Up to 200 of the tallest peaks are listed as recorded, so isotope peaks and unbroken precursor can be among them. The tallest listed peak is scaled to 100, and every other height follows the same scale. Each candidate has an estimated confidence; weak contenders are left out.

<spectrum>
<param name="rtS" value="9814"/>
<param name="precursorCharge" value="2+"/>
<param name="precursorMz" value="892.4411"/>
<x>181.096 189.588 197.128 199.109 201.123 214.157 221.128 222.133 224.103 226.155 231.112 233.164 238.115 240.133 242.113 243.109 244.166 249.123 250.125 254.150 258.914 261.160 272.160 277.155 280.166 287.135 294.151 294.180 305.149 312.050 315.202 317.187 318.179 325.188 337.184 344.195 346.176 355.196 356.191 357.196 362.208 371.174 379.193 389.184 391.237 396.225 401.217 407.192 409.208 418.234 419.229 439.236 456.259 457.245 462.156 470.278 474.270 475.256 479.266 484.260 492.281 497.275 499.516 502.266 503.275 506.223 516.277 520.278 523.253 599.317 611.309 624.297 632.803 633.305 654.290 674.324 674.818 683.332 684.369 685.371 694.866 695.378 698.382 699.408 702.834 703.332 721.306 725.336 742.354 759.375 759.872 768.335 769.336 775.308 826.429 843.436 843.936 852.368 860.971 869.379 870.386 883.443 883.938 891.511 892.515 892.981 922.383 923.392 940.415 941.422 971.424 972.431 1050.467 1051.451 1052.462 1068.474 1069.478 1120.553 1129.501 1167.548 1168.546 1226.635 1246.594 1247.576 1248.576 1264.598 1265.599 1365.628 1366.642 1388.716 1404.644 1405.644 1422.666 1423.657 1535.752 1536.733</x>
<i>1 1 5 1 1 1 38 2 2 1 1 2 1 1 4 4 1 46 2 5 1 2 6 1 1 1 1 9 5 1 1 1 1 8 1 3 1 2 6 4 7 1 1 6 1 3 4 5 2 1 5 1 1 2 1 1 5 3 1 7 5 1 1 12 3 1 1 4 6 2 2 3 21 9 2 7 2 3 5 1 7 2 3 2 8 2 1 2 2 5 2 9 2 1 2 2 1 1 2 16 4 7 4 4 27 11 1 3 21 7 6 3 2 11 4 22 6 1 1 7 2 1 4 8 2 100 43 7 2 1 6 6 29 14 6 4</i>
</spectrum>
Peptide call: TFIGTPVQATNMNDFK
Confidence in the match: firm, 99%
Mods: none
Theoretical neutral mass: 1782.8611 Da
Explained intensity: 77%
Bonds covered: 13 of 15
Source protein: Thioredoxin-like protein 1 (TXNL1, O43396)
Location: 264-279
Taxon: Homo sapiens
Precursor neutral mass: 1782.868 Da
Residues whose order the peaks leave open: T1-F2, F15-K16
Fragment annotation: y2 +FK = 294.180, y3 +D = 409.208, y4 +N = 523.253, y5 +M = 654.290, y6 +N = 768.335, y7 +T = 869.379, y8 +A = 940.415, y9 +Q = 1068.474, y10 +V = 1167.548, y11 +P = 1264.598, y11 2+ = 632.803, y12 +T = 1365.628, y12 2+ = 683.332, y13 +G = 1422.666, y14 +I = 1535.752, b2 +TF = 249.123, b3 +I = 362.208, b4 +G = 419.229, b5 +T = 520.278, y2-NH3 = 277.155, y4-NH3 = 506.223, y8-NH3 = 923.392, y9-H2O = 1050.467, y9-NH3 = 1051.451, y11-H2O = 1246.594, y11-NH3 = 1247.576, y11-NH3 2+ = 624.297, y12-H2O 2+ = 674.324, y13-H2O = 1404.644, y13-H2O 2+ = 702.834, y14-H2O 2+ = 759.375, b2-H2O = 231.112, b3-H2O = 344.195, b4-H2O = 401.217, b5-H2O = 502.266, b6-H2O = 599.317, b7-H2O = 698.382, a2 = 221.128, a5 = 492.281, parent-H2O 2+ = 883.443, int TP-H2O = 181.096, int PV = 197.128, int TP = 199.109, int FI-CO = 233.164, int IGT-H2O = 254.150, int FI = 261.160, int IGT = 272.160, int ATN = 287.135, int FIG = 318.179, int PVQ = 325.188, int GTPV = 355.196, int PVQA = 396.225, int PVQAT = 497.275, a2 M+1 = 222.133, b2 M+1 = 250.125, y11 2+ M+1 = 633.305, y13-H2O 2+ M+1 = 703.332, y14-H2O 2+ M+1 = 759.872, y6 M+1 = 769.336, y7 M+1 = 870.386, parent-H2O 2+ M+1 = 883.938, y8 M+1 = 941.422, y9-NH3 M+1 = 1052.462, y9 M+1 = 1069.478, y10 M+1 = 1168.546, y11-NH3 M+1 = 1248.576, y11 M+1 = 1265.599, y12 M+1 = 1366.642, y13-H2O M+1 = 1405.644, y13 M+1 = 1423.657

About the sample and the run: Sample species: Homo sapiens. The sample: material: cell lysate tryptic digest; method: 1D RP UHPLC-MS/MS, 360 min gradient. Precursors were fragmented using HCD.